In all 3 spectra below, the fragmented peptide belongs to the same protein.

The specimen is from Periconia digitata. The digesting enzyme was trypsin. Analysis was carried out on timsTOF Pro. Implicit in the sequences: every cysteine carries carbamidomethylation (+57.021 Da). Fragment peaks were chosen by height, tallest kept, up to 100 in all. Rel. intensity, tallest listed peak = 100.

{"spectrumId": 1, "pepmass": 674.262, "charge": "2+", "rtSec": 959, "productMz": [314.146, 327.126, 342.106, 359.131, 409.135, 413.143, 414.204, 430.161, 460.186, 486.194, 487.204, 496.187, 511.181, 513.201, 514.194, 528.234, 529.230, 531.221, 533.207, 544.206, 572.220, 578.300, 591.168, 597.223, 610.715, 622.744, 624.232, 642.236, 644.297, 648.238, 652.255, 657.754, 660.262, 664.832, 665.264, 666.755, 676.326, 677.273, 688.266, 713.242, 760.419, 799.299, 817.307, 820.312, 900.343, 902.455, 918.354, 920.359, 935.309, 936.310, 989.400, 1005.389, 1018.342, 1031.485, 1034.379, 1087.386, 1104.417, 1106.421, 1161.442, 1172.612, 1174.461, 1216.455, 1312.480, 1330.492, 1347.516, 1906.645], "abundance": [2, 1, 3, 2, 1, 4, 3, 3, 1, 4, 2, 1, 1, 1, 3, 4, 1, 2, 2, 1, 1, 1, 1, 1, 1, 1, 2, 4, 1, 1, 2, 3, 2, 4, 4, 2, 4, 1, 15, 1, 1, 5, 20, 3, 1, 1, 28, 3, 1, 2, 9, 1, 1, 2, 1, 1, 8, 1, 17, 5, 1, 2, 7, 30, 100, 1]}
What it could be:
1) WGDATECDVASH	very strong, 99%
Peak identities: 314.146 (y3), 359.131 (b3), 430.161 (b4), 486.194 (y9-H2O^2), 513.201 (b5-H2O), 528.234 (y5), 531.221 (b5), 572.220 (y11-H2O^2), 642.236 (b6-H2O), 660.262 (b6), 665.264 (precursor-H2O^2), 688.266 (y6), 799.299 (y7-H2O), 817.307 (y7), 900.343 (y8-H2O), 918.354 (y8), 935.309 (b8), 989.400 (y9), 1034.379 (b9), 1087.386 (b10-H2O), 1104.417 (y10), 1161.442 (y11), 1347.516 (precursor)

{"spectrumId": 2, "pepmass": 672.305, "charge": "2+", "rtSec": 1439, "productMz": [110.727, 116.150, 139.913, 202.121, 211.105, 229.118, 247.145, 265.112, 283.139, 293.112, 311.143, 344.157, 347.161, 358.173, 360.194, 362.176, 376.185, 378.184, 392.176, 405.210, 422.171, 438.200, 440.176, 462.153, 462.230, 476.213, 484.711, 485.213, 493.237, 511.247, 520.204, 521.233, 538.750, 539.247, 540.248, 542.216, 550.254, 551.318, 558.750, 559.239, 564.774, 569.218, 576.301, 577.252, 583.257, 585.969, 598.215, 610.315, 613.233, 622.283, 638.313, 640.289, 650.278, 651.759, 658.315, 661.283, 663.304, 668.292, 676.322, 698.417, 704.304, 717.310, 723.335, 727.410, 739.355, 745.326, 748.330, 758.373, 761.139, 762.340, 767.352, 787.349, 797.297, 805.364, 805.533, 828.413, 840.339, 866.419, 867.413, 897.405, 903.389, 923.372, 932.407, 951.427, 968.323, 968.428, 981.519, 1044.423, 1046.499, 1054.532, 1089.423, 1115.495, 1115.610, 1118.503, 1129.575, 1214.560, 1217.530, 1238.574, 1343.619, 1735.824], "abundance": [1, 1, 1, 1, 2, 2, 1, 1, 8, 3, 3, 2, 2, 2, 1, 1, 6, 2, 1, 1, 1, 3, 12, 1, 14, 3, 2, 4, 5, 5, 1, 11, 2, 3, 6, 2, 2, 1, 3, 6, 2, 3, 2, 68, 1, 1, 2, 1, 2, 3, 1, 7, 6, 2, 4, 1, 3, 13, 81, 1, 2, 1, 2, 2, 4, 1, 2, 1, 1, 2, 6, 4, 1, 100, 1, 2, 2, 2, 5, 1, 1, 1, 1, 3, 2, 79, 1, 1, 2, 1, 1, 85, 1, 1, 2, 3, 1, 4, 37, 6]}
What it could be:
1) EVFYEVN(+0.98)GETR	very strong, 99%
Peak identities: 211.105 (b2-H2O), 229.118 (b2), 247.145 (internal VF), 293.112 (internal YE), 358.173 (b3-H2O), 376.185 (b3), 405.210 (y3), 422.171 (internal FYE-H2O), 440.176 (internal FYE), 462.230 (y4), 476.213 (y8-NH3^2), 484.711 (y8^2), 521.233 (b4-H2O), 539.247 (b4), 559.239 (y5-H2O), 577.252 (y5), 650.278 (b5-H2O), 658.315 (y6-H2O), 663.304 (precursor-H2O^2), 668.292 (b5), 676.322 (y6), 767.352 (b6), 787.349 (y7-H2O), 805.364 (y7), 968.428 (y8), 1115.495 (y9), 1214.560 (y10)

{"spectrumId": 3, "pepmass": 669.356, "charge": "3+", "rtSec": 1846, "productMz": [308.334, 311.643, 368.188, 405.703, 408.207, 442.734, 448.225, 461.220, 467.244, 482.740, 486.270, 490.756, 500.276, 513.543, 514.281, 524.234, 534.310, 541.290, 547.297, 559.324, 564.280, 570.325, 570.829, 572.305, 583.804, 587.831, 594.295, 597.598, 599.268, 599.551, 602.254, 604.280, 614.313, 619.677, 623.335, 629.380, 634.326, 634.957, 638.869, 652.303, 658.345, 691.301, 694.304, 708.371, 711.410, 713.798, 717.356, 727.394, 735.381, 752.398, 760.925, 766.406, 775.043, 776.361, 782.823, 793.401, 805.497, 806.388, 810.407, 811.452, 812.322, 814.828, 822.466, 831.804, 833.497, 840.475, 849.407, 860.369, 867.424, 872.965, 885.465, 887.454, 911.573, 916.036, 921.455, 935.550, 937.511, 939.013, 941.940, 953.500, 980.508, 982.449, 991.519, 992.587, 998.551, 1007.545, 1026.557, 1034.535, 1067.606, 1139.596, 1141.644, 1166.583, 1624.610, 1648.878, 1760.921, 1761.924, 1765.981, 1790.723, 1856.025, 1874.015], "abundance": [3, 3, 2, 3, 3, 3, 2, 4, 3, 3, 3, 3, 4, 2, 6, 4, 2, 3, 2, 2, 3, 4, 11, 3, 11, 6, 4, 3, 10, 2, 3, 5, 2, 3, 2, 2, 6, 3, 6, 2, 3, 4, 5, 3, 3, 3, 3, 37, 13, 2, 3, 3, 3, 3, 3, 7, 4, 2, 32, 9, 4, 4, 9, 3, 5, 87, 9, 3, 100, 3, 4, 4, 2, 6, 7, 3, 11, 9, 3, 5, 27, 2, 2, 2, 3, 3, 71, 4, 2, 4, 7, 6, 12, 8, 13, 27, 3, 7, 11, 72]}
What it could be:
1) KVEEAGLIWIGPTHQTIN	very strong, 99%
Peak identities: 405.703 (y7^2), 490.756 (y9^2), 570.325 (b10^2), 583.804 (y10^2), 594.295 (y5-H2O), 614.313 (b6), 727.394 (b7), 752.398 (y14-NH3^2), 760.925 (y14^2), 766.406 (b14^2), 810.407 (y7), 822.466 (b8-H2O), 840.475 (b8), 849.407 (y8-H2O), 867.424 (y8), 937.511 (b17^2), 980.508 (y9), 1026.557 (b9), 1166.583 (y10), 1760.921 (b16), 1761.924 (b16 isotope), 1856.025 (b17-H2O), 1874.015 (b17)

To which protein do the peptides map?
Pyruvate carboxylase (PDIGIT_LOCUS14674, A0A9W4UVI6).

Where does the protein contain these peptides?
KVEEAGLIWIGPTHQTIN (144-161), WGDATECDVASH (1017-1028), EVFYEVNGETR (1094-1104).

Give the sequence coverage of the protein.
The peptides include 41 of the 1198 residues of the protein (3%).